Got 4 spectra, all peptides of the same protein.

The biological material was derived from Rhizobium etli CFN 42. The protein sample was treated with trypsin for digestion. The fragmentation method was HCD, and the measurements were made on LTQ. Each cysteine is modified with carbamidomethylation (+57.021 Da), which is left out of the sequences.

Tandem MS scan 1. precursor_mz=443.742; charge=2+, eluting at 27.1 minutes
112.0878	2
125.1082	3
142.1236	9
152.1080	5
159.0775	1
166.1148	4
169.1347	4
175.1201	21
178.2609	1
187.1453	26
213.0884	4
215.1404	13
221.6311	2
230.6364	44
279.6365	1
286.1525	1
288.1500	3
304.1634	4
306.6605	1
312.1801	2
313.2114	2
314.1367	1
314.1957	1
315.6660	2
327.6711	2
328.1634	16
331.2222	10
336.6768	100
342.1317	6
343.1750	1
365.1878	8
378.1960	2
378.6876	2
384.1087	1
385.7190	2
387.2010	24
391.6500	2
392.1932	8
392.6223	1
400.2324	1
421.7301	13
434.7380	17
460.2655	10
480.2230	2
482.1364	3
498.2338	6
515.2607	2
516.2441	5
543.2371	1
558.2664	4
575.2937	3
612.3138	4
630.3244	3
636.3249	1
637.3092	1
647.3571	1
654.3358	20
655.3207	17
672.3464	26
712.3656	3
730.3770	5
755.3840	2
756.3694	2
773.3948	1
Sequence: LTPDERR
Certainty: 0.99
Explained peaks: immonium R-17 (112.0878) | y1 (175.1201) | a2 (187.1453) | internal PD (213.0884) | b2 (215.1404) | y4-17(2+) (279.6365) | internal ER (286.1525) | y4(2+) (288.1500) | y2-18 (313.2114) | internal TPD (314.1367) | y2-17 (314.1957) | y5-18(2+) (327.6711) | y5-17(2+) (328.1634) | y2 (331.2222) | y5(2+) (336.6768) | internal PDE (342.1317) | y6-18(2+) (378.1960) | y6-17(2+) (378.6876) | y6(2+) (387.2010) | p-18(2+) (434.7380) | y3 (460.2655) | internal PDER (498.2338) | y4-17 (558.2664) | y4 (575.2937) | y5-18 (654.3358) | y5-17 (655.3207) | y5 (672.3464) | b6 (712.3656) | y6-18 (755.3840) | y6-17 (756.3694) | y6 (773.3948)

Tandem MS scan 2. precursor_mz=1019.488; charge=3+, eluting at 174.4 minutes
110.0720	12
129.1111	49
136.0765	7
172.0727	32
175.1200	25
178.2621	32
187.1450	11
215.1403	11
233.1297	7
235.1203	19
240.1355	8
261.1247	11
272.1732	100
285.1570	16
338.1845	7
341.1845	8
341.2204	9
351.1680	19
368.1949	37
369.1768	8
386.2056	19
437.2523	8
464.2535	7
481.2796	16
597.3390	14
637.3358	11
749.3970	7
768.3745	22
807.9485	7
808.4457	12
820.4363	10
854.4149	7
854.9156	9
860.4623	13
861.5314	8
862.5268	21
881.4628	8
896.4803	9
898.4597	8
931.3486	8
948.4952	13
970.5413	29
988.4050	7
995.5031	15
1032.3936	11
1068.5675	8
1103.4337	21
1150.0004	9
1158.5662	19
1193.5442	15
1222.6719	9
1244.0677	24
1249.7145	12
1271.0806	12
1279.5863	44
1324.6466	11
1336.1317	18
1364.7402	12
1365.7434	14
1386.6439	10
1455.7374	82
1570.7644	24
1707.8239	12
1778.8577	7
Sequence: GNLTIATSEDFEAHDPSLYNIMAEVYR
Certainty: 0.99
Explained peaks: immonium H (110.0720) | immonium Y (136.0765) | b2 (172.0727) | y1 (175.1200) | internal LT-28 (187.1450) | internal LT (215.1403) | b3 (285.1570) | y2 (338.1845) | b4-18 (368.1949) | b4-17 (369.1768) | b4 (386.2056) | y3 (437.2523) | b5-18 (481.2796) | y5 (637.3358) | y6 (768.3745) | y14(2+) (854.4149) | y14(2+) M+1 (854.9156) | y7 (881.4628) | y8 (995.5031) | y9 (1158.5662) | y20(2+) (1193.5442) | y21(2+) (1244.0677) | y22-17(2+) (1271.0806) | y22(2+) (1279.5863) | y23(2+) (1336.1317) | y24(2+) (1386.6439) | y12 (1455.7374) | y13 (1570.7644) | y14 (1707.8239) | y15 (1778.8577)

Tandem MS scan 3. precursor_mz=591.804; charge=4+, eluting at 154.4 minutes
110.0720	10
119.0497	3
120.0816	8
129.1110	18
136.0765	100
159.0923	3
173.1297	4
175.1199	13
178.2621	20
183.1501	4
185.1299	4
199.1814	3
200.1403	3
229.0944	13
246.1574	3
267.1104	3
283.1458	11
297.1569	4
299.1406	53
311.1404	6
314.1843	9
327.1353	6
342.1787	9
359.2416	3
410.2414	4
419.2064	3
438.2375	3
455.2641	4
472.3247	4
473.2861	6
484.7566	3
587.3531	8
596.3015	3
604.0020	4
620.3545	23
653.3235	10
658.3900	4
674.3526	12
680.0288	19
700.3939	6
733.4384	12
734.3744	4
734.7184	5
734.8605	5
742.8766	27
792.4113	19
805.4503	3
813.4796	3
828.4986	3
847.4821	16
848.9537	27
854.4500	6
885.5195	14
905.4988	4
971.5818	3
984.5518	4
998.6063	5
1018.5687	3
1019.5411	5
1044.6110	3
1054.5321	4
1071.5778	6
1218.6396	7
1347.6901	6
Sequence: YYGGNILVHEFSHNIFNALR
Certainty: 0.99
Explained peaks: immonium H (110.0720) | immonium F (120.0816) | immonium Y (136.0765) | y1 (175.1199) | internal AL (185.1299) | internal GGN (229.0944) | internal HE (267.1104) | a2 (299.1406) | b2 (327.1353) | internal GGNI (342.1787) | y3 (359.2416) | y4 (473.2861) | y15(3+) (604.0020) | y5 (620.3545) | y11(2+) (674.3526) | y18(3+) (680.0288) | y6 (733.4384) | y12(2+) (742.8766) | y13(2+) (792.4113) | y7 (847.4821) | y14(2+) (848.9537) | y15(2+) (905.4988) | y18(2+) (1019.5411) | y9 (1071.5778) | y10 (1218.6396) | y11 (1347.6901)

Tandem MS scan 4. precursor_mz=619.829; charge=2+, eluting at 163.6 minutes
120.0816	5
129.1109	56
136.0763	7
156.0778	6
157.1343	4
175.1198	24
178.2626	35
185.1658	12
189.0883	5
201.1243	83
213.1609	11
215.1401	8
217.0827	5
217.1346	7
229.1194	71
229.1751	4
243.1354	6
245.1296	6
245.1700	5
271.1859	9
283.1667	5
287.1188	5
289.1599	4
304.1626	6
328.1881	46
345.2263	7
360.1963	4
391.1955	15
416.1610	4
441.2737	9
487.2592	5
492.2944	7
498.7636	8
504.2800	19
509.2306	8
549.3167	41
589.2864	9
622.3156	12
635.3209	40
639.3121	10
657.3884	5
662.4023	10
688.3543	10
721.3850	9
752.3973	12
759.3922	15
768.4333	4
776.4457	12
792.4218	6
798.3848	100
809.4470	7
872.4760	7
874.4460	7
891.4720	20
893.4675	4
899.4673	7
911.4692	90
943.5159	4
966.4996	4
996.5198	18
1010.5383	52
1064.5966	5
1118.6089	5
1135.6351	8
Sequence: DIVLYMLSER
Certainty: 0.99
Explained peaks: immonium Y (136.0763) | y1 (175.1198) | internal IV-28 (185.1658) | internal SE-28 (189.0883) | a2 (201.1243) | internal IV (213.1609) | internal SE (217.0827) | b2 (229.1194) | y2 (304.1626) | b3 (328.1881) | y3 (391.1955) | b4 (441.2737) | y4 (504.2800) | y5 (635.3209) | y6 (798.3848) | y7-18 (893.4675) | y7 (911.4692) | y8 (1010.5383)

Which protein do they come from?
Glycoside hydrolase (RHE_PD00312, Q8KLI5).

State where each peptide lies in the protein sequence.
DIVLYMLSER (89-98), LTPDERR (140-146), YYGGNILVHEFSHNIFNALR (188-207), GNLTIATSEDFEAHDPSLYNIMAEVYR (260-286).

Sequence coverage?
64 of 304 residues; coverage 21%.